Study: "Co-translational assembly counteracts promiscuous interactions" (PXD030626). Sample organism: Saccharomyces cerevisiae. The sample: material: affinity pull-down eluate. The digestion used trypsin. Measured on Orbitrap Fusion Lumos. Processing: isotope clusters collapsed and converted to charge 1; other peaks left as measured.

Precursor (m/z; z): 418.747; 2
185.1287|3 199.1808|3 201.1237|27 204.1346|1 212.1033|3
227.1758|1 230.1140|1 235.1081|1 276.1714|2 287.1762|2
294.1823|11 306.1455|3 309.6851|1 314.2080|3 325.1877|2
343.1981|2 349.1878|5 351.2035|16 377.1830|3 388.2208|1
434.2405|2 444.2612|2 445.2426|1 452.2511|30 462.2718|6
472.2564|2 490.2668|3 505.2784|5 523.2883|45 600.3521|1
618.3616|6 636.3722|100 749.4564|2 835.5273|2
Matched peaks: 294.1823 = y2 +FK | 351.2035 = y3 +G | 452.2511 = y4 +T | 523.2883 = y5 +A | 636.3722 = y6 +L | 749.4564 = y7 +L | 201.1237 = b2 +SL | 314.2080 = b3 +L | 276.1714 = y2-H2O | 434.2405 = y4-H2O | 505.2784 = y5-H2O | 618.3616 = y6-H2O | 309.6851 = y6-H2O++ | 185.1287 = internal LA | 199.1808 = internal LL-CO | 212.1033 = internal ATG-H2O | 227.1758 = internal LL | 230.1140 = internal ATG | 306.1455 = internal TGF | 343.1981 = internal LATG | 377.1830 = internal ATGF
Proposed sequence: SLLATGFK
Reliability: 0.99
Modifications: none
Chemical formula: C39H65N9O11
Backbone bonds with an ion: 6 of 7
Protein: Multifunctional protein URA2 (URA2, P07259)
Residues: 1350-1357
Protein's organism: Saccharomyces cerevisiae
Measured neutral mass: 835.479 Da
Order not fixed by the main ion series: F7-K8